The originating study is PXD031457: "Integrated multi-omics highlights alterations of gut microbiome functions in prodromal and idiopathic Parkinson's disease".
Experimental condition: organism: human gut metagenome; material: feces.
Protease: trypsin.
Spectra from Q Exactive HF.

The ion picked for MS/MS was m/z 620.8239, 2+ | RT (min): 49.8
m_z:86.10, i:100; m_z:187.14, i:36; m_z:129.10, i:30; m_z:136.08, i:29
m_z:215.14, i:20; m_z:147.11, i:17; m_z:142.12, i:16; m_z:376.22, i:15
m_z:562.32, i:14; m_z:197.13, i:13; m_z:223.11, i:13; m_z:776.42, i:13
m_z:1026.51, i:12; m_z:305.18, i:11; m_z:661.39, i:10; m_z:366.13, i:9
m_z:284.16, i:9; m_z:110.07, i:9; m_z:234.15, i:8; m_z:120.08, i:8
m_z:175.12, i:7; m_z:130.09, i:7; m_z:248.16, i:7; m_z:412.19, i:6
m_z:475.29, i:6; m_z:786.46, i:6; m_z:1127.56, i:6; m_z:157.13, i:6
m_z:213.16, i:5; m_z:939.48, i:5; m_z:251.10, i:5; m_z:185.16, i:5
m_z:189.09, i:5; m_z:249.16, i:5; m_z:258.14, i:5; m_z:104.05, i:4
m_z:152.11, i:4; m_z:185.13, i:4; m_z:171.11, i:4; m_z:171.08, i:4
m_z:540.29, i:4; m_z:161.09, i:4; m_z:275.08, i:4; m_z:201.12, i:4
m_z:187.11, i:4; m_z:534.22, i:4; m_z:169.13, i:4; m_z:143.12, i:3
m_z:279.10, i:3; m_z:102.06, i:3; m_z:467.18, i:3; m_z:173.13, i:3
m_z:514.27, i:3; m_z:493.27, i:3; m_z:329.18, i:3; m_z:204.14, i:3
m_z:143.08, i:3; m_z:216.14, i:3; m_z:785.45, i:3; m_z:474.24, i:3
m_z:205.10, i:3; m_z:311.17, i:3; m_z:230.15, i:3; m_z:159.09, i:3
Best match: ITSYDVSVAASK - near certain
Formula: C54H89N13O20; Theoretical neutral mass: 1239.6347 Da; Mass error: -1.2 ppm; Cleavages seen: 11 of 11; Residues the ladder does not order: none
Annotated peaks: L/I immonium 86.10 | a2 187.14 | y1-H2O 129.10 | Y immonium 136.08 | b2 215.14 | y1 147.11 | y4 376.22 | y6 562.32 | b2-H2O 197.13 | int. SY-CO 223.11 | y8 776.42 | y10 1026.51 | y3 305.18 | y7 661.39 | int. SYD 366.13 | b3-H2O 284.16 | y2 234.15 | y1-NH3 130.09 | y5 475.29 | y11 1127.56 | y9 939.48 | int. SY 251.10 | int. TS 189.09 | int. SVA 258.14 | int. VA 171.11 | int. TS-H2O 171.08 | int. TS-CO 161.09 | int. VS 187.11 | int. VA-CO 143.12 | int. YD 279.10 | int. TSYD 467.18 | int. SVAA 329.18 | int. AA 143.08 | y2-H2O 216.14